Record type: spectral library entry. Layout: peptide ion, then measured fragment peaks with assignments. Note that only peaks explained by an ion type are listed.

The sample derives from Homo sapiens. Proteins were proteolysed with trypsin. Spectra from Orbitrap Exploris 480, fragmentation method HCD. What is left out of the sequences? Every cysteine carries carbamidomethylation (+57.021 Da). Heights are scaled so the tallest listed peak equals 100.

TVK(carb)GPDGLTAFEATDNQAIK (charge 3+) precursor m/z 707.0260
120.081	100	F immonium
129.102	14	y1-H2O
130.086	16	y1-NH3
147.112	39	y1
173.128	32	a2
201.122	16	b2
219.113	10	int(AF)
249.122	12	int(FE-CO)
277.117	17	int(FE)
372.222	10	b3
447.738	38	b9-H2O²⁺
483.256	28	b10-H2O²⁺
483.752	18	b10-NH3²⁺
573.330	18	y5
688.355	30	y6
698.351	24	b7
789.408	59	y7
811.429	14	b8
860.448	74	y8
894.458	19	b9-H2O
965.497	16	b10-H2O
966.481	13	b10-NH3
971.468	14	y9-H2O
983.509	18	b10
989.484	58	y9
1136.562	35	y10
1207.582	12	y11
Confidence: 0.85